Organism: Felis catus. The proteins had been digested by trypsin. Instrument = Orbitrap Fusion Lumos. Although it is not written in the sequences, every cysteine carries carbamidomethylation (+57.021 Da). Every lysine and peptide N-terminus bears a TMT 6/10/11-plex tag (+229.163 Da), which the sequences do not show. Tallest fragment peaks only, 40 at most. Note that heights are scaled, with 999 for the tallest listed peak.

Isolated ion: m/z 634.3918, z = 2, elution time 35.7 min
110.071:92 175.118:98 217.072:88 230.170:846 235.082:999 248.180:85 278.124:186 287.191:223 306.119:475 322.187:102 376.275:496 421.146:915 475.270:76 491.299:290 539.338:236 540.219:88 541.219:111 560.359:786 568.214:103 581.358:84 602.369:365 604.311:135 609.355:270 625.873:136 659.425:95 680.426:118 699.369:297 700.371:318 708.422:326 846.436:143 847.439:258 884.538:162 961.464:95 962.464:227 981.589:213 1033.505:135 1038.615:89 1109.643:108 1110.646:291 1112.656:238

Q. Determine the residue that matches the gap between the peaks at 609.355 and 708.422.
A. Observed difference: 99.067. Matching residue: valine (V). Residue mass: 99.068.

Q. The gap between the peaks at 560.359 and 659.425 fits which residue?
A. The observed gap, 99.066, agrees with the residue mass of valine (V), 99.068.

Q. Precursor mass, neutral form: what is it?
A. 1266.769 Da = 2 × (m/z − 1.00728).

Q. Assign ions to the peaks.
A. 376.275 = y1; 560.359 = y3; 659.425 = y4; 884.538 = y6; 981.589 = y7; 491.299 = y7^2+; 287.191 = b1; 609.355 = b4; 708.422 = b5; 581.358 = a4; 680.426 = a5; 625.873 = precursor-NH3^2+; 230.170 = cleaved tag

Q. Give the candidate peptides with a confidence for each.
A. GPPQVPSK
Assignment confidence: 0.99

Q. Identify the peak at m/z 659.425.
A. The peak at m/z 659.425 comes from y4, that is, the last 4 residues (VPSK), charge 1+.

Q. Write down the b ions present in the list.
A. b1, b4 and b5.

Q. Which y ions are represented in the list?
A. y1, y3, y4, y6 and y7.